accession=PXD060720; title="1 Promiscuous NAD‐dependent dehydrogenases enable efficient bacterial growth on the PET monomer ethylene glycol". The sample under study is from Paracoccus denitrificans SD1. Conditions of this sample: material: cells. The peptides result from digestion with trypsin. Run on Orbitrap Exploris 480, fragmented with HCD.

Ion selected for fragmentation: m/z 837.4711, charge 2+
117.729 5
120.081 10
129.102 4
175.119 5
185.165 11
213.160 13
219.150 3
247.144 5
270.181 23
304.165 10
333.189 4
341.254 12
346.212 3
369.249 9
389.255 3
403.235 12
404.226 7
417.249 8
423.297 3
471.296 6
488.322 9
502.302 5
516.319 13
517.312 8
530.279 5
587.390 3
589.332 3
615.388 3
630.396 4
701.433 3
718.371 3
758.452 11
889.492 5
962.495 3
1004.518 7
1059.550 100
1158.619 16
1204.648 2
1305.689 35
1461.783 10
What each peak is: 1059.550 y9, 1305.689 y11, 270.181 b3, 1158.619 y10, 516.319 b5, 213.160 b2, 403.235 int(GVFV), 341.254 a4, 185.165 a2, 304.165 y2, 1461.783 y13, 120.081 imm F, 369.249 b4, 488.322 a5, 417.249 int(LGVF), 530.279 y9^2, 247.144 int(VF), 175.119 y1, 219.150 int(VF-28), 589.332 y5, 718.371 y6, 346.212 int(VFV), 587.390 a6, 962.495 y8, 615.388 b6
Putative peptide: VLGVFVPMIEALTER, 0.99
PTMs: none
Elemental formula: C77H128N18O21S
Calculated mass: 1672.9222 Da
Explained intensity: 81%
Backbone bonds with an ion: 10 of 14
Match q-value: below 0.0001
Taxon: Paracoccus denitrificans
Observed mass: 1672.928 Da
Order not fixed by the main ion series: V1-L2, M8-I9, A11-T13